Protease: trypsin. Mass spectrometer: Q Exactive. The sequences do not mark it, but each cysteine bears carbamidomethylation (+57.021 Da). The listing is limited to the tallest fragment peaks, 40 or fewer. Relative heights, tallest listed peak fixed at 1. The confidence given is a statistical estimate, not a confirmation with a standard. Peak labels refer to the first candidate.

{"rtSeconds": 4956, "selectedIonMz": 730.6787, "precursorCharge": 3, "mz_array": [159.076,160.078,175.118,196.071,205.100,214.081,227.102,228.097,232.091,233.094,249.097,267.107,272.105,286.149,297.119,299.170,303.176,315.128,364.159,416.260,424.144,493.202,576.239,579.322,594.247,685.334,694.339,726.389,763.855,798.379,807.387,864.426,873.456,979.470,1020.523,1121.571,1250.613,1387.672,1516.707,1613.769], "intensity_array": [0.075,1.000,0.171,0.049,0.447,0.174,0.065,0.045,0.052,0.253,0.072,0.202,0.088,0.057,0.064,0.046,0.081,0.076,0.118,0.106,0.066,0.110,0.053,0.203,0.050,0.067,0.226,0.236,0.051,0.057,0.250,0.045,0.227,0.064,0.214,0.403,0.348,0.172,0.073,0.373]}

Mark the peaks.
175.118 y1 +R
303.176 y2 +Q
416.260 y3 +L
579.322 y4 +Y
726.389 y5 +F
873.456 y6 +F
1020.523 y7 +F
1121.571 y8 +T
1250.613 y9 +E
1387.672 y10 +H
694.339 y10^2+
1516.707 y11 +E
1613.769 y12 +P
807.387 y12^2+
979.470 y16^2+
233.094 b2 +MT
286.149 y2-NH3
685.334 y10-H2O^2+
798.379 y12-H2O^2+
272.105 b3-H2O
205.100 a2
159.076 int(TG)
214.081 int(GSS-H2O)
227.102 int(PE)
232.091 int(GSS)
249.097 int(EH-H2O)
267.107 int(EH)
364.159 int(PEH)
493.202 int(PEHE)
594.247 int(PEHET)

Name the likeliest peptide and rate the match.
MTGSSLPEHETFFFYLQR
Posterior probability: 99%

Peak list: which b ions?
b2.

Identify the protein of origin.
Putative Nitrite oxidoreductase, beta subunit (NITMOv2_4027, A0A0K2GHK9), residues 167 to 184; the same sequence is also encoded elsewhere (other genes: 4).

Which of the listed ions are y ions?
y1, y2, y3, y4, y5, y6, y7, y8, y9, y10, y11, y12 and y16.